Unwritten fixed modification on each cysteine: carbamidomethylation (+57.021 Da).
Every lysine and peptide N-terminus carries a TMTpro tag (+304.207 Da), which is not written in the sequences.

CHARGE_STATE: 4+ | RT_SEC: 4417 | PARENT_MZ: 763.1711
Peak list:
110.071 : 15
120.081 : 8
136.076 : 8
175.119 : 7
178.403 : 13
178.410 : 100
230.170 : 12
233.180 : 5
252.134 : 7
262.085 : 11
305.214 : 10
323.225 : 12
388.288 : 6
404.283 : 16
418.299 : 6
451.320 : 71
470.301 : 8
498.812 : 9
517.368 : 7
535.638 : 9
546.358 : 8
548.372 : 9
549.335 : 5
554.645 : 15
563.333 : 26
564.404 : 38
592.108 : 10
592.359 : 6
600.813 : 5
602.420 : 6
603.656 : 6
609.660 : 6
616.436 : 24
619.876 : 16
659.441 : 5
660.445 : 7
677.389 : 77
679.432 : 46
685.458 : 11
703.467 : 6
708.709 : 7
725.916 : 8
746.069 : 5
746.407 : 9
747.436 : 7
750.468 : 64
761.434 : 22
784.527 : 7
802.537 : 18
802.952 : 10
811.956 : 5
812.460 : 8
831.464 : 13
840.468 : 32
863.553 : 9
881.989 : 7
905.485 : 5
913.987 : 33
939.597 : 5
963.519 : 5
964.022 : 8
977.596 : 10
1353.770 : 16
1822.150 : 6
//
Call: VVVTVHGEIDPATGM(ox)VM(ox)NLADLK
Probability: 99%
Monoisotopic mass: 3048.6485 Da; Backbone bonds with an ion: 21 of 22; Protein's organism: Homo sapiens; Order not fixed by the main ion series: none
Peak identities: 110.071 -> immonium H | 262.085 -> int M(ox)N | 305.214 -> intact tag | 404.283 -> b1 | 451.320 -> y1 | 470.301 -> b6^2+ | 498.812 -> b7^2+ | 563.333 -> b8^2+ | 564.404 -> y2 | 602.420 -> b3 | 619.876 -> b9^2+ | 677.389 -> b10^2+ | 679.432 -> y3 | 685.458 -> b4-18 | 703.467 -> b4 | 725.916 -> b11^2+ | 750.468 -> y4 | 761.434 -> b12^2+ | 784.527 -> b5-18 | 802.537 -> b5 | 802.952 -> b13-18^2+ | 811.956 -> b13^2+ | 812.460 -> b13^2+ isotope | 831.464 -> b14-18^2+ | 840.468 -> b14^2+ | 863.553 -> y5 | 913.987 -> b15^2+ | 939.597 -> b6 | 963.519 -> b16^2+ | 964.022 -> b16^2+ isotope | 977.596 -> y6 | 1353.770 -> b10

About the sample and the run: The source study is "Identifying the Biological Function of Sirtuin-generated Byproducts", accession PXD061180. The origin of the sample is Homo sapiens. Experimental condition: strain: HCT116; material: cell lysate; extract: soluble fraction after 48-58 °C heat gradient; multiplexed treatments: water control, O-acetyl-ADP-ribose, ADP-ribose, nicotinamide, NAD, AMP (1 mM each). The proteins were cleaved with trypsin. Instrument and fragmentation method: Orbitrap Fusion Lumos, HCD.